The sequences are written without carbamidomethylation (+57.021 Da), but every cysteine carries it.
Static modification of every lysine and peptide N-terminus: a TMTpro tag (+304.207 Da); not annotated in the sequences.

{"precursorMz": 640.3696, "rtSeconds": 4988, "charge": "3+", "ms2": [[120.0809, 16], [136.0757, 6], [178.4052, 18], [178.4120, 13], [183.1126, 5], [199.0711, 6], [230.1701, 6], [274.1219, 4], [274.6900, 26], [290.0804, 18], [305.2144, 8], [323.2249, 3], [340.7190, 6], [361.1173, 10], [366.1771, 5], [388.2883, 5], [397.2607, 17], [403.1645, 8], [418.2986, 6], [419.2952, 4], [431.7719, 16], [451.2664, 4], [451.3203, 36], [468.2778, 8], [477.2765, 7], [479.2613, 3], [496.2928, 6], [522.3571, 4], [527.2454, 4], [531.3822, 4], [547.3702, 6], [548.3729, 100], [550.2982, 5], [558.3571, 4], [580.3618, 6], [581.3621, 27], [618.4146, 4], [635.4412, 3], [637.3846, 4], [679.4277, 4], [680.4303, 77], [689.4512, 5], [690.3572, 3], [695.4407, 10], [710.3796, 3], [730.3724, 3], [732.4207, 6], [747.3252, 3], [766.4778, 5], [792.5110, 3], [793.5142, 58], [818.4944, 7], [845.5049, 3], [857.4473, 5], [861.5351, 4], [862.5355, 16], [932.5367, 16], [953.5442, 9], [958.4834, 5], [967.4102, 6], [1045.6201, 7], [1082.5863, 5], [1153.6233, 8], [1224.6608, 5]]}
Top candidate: YLVLCEAAFPK - high, 99%
PTMs: only the fixed ones | Chemical formula: C78[13C]14H145N15[15N]4O22S | Calculated monoisotopic mass: 1918.0883 Da | Precursor mass error: -0.7 ppm | Cleavages seen: 10 of 10 | Protein match: Vesicle-trafficking protein SEC22b (SEC22B, O75396) | Location: 71-81 | Cleavage: one end was not made by the enzyme | Order taken from the database: none
Labelled peaks:
120.0809,imm. F
136.0757,imm. Y
274.1219,LC internal
274.6900,y2 2+
290.0804,CE internal
305.2144,cleaved tag
361.1173,CEA internal
403.1645,LCE internal
451.3203,y1
468.2778,b1
548.3729,y2
581.3621,b2
680.4303,b3
695.4407,y3
766.4778,y4
793.5142,b4
953.5442,b5
1082.5863,b6
1153.6233,b7
1224.6608,b8

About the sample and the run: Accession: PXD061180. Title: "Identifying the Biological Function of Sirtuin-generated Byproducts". The sample was taken from Homo sapiens. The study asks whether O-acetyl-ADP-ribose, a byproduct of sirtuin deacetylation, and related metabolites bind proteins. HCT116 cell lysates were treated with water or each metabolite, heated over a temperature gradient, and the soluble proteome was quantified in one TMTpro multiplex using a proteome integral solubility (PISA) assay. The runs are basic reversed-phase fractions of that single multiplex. Recorded for this sample: strain: HCT116; material: cell lysate; extract: soluble fraction after 48-58 °C heat gradient; multiplexed treatments: water control, O-acetyl-ADP-ribose, ADP-ribose, nicotinamide, NAD, AMP (1 mM each). Enzyme: trypsin. Setup: Orbitrap Fusion Lumos, HCD.